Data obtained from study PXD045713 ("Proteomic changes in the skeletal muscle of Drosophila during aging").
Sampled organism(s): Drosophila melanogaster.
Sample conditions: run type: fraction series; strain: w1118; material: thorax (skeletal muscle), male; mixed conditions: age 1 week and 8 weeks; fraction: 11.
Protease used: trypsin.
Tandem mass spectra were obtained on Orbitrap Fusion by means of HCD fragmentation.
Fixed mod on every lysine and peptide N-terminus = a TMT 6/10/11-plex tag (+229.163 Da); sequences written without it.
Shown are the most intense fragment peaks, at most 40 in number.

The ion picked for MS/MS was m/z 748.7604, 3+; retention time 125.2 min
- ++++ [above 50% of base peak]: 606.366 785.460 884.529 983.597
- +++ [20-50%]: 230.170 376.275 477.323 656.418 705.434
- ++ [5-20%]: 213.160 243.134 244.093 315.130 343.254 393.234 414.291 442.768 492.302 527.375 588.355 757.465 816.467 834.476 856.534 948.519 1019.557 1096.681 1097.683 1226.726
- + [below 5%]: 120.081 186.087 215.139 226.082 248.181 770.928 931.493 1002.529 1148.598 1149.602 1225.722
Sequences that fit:
  LALEEVVLEANEVETK (confidence 99%)
Modifications: only the fixed ones
Formula: C94[13C]8H172N20[15N]2O33
Calculated mass: 2243.2666 Da
Error: -3.2 ppm
Matched intensity: 93%
Cleavages seen: 15 of 15
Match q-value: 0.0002
Protein match: Dysbindin protein homolog (Dysb, Q9VVT5)
Residues: 264-279
Protein's organism: Drosophila melanogaster
Observed mass: 2243.259 Da
Assigned peaks:
ion	m/z
y1 +K	376.275
y2 +T	477.323
y3 +E	606.366
y4 +V	705.434
y5 +E	834.476
y6 +N	948.519
y7 +A	1019.557
y8 +E	1148.598
b1 +L	343.254
b2 +A	414.291
b3 +L	527.375
b4 +E	656.418
b5 +E	785.460
b6 +V	884.529
b7 +V	983.597
b8 +L	1096.681
b9 +E	1225.722
y3-H2O	588.355
y5-H2O	816.467
y6-NH3	931.493
y7-NH3	1002.529
a5	757.465
a6	856.534
int. AN	186.087
int. VL	213.160
int. LE-CO	215.139
int. NE-H2O	226.082
int. LE	243.134
int. NE	244.093
int. EAN	315.130
cleaved tag	230.170
b8 M+1	1097.683
y8 M+1	1149.602
b9 M+1	1226.726